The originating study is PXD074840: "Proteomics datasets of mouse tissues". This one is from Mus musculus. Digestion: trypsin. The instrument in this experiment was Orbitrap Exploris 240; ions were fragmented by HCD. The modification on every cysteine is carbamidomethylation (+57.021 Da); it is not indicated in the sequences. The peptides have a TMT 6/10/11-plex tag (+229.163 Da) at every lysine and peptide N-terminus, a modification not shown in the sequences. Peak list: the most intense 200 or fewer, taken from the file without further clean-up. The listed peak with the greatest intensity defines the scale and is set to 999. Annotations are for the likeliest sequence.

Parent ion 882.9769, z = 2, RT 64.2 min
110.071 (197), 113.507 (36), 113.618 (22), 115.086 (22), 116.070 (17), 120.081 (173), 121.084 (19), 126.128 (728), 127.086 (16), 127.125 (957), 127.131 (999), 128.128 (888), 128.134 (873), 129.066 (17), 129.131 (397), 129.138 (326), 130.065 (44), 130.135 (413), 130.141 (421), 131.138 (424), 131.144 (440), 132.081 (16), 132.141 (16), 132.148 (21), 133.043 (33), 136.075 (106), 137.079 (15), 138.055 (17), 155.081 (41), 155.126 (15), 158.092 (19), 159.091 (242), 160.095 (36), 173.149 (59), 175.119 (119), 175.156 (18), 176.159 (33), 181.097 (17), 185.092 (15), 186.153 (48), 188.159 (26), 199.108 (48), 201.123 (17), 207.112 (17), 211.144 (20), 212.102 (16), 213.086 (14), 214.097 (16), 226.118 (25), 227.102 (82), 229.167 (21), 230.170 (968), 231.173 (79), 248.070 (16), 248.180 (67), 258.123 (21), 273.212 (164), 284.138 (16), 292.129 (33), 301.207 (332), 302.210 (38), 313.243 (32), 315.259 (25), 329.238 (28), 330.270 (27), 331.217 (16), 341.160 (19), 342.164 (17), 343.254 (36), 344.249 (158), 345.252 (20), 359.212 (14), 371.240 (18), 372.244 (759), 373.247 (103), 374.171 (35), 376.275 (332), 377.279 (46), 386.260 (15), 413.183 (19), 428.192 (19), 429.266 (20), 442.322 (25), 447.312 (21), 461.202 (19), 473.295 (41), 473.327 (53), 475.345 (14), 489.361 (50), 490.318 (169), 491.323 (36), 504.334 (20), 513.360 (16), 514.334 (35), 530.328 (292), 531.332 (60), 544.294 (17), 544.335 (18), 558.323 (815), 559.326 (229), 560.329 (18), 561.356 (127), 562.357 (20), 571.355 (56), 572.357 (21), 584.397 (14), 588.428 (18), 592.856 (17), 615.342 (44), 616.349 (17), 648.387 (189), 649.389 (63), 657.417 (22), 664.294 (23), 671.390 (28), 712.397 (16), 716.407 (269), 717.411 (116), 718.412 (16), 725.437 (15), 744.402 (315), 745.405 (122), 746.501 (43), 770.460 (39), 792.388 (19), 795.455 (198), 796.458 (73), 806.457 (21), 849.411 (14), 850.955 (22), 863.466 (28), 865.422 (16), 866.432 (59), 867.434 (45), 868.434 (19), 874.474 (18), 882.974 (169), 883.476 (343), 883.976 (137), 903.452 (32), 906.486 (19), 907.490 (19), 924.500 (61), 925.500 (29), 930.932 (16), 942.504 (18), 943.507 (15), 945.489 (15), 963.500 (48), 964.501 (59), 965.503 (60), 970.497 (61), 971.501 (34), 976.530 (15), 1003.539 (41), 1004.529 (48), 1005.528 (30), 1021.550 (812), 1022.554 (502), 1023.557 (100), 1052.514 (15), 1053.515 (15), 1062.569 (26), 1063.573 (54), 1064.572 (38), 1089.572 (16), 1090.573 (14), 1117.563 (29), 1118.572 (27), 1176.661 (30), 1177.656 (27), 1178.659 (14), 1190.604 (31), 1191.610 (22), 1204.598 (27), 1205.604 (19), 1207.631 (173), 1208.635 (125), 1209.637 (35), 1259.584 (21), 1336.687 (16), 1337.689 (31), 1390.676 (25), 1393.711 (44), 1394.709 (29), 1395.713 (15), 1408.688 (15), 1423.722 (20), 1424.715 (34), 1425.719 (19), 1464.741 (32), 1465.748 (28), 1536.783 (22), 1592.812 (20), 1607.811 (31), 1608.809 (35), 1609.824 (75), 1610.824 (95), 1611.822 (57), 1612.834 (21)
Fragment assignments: 376.28 -> y1 +K | 490.32 -> y2 +N | 561.36 -> y3 +A | 648.39 -> y4 +S | 795.46 -> y5 +F | 924.50 -> y6 +E | 1021.55 -> y7 +P | 1207.63 -> y8 +W | 1393.71 -> y9 +W | 1464.74 -> y10 +A | 301.21 -> b1 +A | 372.24 -> b2 +A | 558.32 -> b3 +W | 744.40 -> b4 +W | 970.50 -> b6 +PE | 1117.56 -> b7 +F | 1204.60 -> b8 +S | 473.30 -> y2-NH3 | 906.49 -> y6-H2O | 1003.54 -> y7-H2O | 1004.53 -> y7-NH3 | 1190.60 -> y8-NH3 | 273.21 -> a1 | 344.25 -> a2 | 530.33 -> a3 | 716.41 -> a4 | 942.50 -> a6 | 1089.57 -> a7 | 882.97 -> p^2 | 199.11 -> internal-PE-CO | 227.10 -> internal-PE | 258.12 -> internal-AW | 284.14 -> internal-WP | 374.17 -> internal-PEF | 413.18 -> internal-WPE | 461.20 -> internal-PEFS | 120.08 -> imm F | 159.09 -> imm W | 230.17 -> cleaved tag | 126.13 -> reporter | 127.13 -> reporter | 127.13 -> reporter | 128.13 -> reporter | 128.13 -> reporter | 129.13 -> reporter | 129.14 -> reporter | 130.14 -> reporter | 130.14 -> reporter | 131.14 -> reporter | 131.14 -> reporter | 121.08 -> imm F iso1 | 132.14 -> reporter iso1 | 132.15 -> reporter iso1 | 160.10 -> imm W iso1 | 231.17 -> cleaved tag iso1 | 302.21 -> b1 iso1 | 345.25 -> a2 iso1 | 373.25 -> b2 iso1 | 377.28 -> y1 iso1 | 491.32 -> y2 iso1 | 531.33 -> a3 iso1 | 559.33 -> b3 iso1 | 560.33 -> b3 iso2 | 562.36 -> y3 iso1 | 649.39 -> y4 iso1 | 717.41 -> a4 iso1 | 718.41 -> a4 iso2 | 745.41 -> b4 iso1 | 796.46 -> y5 iso1 | 883.48 -> p^2 iso1 | 883.98 -> p^2 iso2 | 907.49 -> y6-H2O iso1 | 925.50 -> y6 iso1 | 943.51 -> a6 iso1 | 971.50 -> b6 iso1 | 1005.53 -> y7-NH3 iso1 | 1022.55 -> y7 iso1 | 1023.56 -> y7 iso2 | 1090.57 -> a7 iso1 | 1118.57 -> b7 iso1 | 1191.61 -> y8-NH3 iso1 | 1205.60 -> b8 iso1 | 1208.64 -> y8 iso1 | 1209.64 -> y8 iso2 | 1394.71 -> y9 iso1 | 1395.71 -> y9 iso2 | 1465.75 -> y10 iso1
Ranking: {"AAWWPEFSANK": "99%"}
PTMs: only the fixed ones
Elemental formula: C79[13C]8H123N17[15N]2O20
Backbone bonds with an ion: 10 of 10
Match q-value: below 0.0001
Protein match: Peroxisomal acyl-coenzyme A oxidase 3 (Acox3, Q9EPL9)
Residues: 680-690
Protein's organism: Mus musculus
Observed mass: 1763.939 Da
Order not fixed by the main ion series: none